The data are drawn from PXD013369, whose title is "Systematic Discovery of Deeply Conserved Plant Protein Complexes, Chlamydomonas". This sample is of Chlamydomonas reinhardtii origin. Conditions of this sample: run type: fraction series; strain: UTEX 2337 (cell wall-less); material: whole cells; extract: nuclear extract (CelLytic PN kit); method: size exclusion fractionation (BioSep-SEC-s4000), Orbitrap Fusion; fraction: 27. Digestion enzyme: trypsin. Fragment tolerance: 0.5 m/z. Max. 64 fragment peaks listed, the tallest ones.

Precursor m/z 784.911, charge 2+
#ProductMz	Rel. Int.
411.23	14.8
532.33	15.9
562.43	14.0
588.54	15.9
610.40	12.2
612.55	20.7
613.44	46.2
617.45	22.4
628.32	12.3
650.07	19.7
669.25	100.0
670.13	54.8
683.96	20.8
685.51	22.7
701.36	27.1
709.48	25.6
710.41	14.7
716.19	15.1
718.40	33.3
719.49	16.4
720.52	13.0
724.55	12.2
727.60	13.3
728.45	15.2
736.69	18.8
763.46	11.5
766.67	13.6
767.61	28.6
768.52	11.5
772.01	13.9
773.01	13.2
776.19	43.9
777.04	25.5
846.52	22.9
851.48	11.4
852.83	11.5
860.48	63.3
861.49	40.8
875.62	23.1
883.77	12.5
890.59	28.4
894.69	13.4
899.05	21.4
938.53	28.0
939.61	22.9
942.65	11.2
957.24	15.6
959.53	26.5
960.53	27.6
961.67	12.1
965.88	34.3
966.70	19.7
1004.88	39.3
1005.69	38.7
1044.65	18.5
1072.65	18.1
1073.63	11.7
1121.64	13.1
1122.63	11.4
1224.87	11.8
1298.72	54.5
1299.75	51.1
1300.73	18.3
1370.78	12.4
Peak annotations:
m/z 860.48: y7
m/z 1298.72: y11
m/z 1299.75: y11 13C
m/z 776.19: precursor-H2O(2+)
m/z 861.49: y7 13C
m/z 718.40: y5
m/z 701.36: y5-NH3
m/z 959.53: y8
m/z 709.48: b7
m/z 685.51: y12(2+)
m/z 650.07: y11(2+)
m/z 1072.65: y9
m/z 719.49: y5 13C
m/z 532.33: y4
m/z 710.41: b7 13C
m/z 610.40: b6
m/z 1073.63: y9 13C
m/z 763.46: b8-NH3
m/z 851.48: b9
Candidate sequences:
1. KAAPELVAAWNNER [99%]
PTMs: none
Elemental formula: C69H109N21O21
Share of listed intensity explained: 35%
Backbone bonds with an ion: 7 of 13
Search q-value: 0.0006
Protein: Glutamyl-tRNA reductase binding protein (GluTRBP, E9N731)
Protein's organism: Chlamydomonas reinhardtii
Precursor neutral mass: 1567.807 Da
Residues whose order the peaks leave open: K1-A2, P4-E5, N11-R14